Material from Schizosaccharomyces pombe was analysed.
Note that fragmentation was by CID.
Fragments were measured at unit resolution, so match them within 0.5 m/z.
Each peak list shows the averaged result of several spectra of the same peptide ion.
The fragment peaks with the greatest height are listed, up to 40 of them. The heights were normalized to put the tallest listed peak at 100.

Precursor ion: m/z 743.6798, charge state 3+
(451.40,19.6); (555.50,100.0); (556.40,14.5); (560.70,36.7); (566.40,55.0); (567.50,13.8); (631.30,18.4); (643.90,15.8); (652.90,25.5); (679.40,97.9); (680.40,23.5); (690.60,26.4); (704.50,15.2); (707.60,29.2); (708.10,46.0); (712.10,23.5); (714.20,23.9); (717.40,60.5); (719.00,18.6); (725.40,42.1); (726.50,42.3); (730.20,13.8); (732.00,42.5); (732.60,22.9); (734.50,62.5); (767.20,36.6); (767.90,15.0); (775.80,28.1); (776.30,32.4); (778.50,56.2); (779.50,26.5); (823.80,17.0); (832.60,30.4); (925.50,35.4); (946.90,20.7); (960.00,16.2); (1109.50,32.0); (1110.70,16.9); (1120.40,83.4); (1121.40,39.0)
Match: YFEQHENGDPSFVLDLYR [strong]
Modified residues: none | Monoisotopic mass: 2228.0174 Da | Intensity explained: 64% | Bonds covered: 8 of 17 | From protein: CENP-B homolog protein 1 (cbh1, O14423) | Species: Schizosaccharomyces pombe | Residues the ladder does not order: Y1-F2, E3-D9, P10-S11, Y17-R18
Peak labels: y9^2 (555.50), y5 (679.40), b9 (1120.40), b12-H2O^2 (717.40), y6 (778.50), y4 (566.40), b12^2 (726.50), b9 M+1 (1121.40), b9^2 (560.70), y7 (925.50), b13^2 (776.30), y9 (1109.50), b14^2 (832.60), y6 M+1 (779.50), b11^2 (652.90), y5 M+1 (680.40), b16^2 (946.90), y3 (451.40), y9 M+1 (1110.70), y16^2 (960.00), b11-H2O^2 (643.90), y4 M+1 (567.50)